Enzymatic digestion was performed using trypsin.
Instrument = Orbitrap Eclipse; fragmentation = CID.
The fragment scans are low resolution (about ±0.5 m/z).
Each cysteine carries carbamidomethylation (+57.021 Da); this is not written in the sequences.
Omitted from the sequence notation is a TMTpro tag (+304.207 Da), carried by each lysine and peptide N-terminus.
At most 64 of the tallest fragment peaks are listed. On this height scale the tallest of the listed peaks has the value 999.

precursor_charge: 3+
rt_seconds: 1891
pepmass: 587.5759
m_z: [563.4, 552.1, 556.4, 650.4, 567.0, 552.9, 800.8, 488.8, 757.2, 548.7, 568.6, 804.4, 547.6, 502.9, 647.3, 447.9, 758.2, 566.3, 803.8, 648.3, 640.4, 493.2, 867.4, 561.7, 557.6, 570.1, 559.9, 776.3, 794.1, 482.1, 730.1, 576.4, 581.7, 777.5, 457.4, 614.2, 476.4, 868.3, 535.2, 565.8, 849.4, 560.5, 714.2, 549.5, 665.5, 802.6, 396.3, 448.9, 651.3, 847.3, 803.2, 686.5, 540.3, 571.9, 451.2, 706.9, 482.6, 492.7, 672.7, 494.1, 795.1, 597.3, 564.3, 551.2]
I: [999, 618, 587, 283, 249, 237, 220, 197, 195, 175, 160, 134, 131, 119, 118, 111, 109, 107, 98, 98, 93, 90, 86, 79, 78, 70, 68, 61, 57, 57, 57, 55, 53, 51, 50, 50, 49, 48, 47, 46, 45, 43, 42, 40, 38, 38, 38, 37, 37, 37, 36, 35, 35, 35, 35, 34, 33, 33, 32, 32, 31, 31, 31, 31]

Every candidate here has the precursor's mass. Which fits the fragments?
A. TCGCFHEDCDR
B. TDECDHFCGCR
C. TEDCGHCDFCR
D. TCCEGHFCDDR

C, namely TEDCGHCDFCR.

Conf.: 99%
Annotated peaks: 556.4 y8 2+, 650.4 b3, 757.2 y5, 502.9 b6 2+, 447.9 y6 2+, 758.2 y5 M+1, 640.4 b8 2+, 867.4 b5, 868.3 b5 M+1, 535.2 b2, 651.3 b3 M+1, 597.3 y4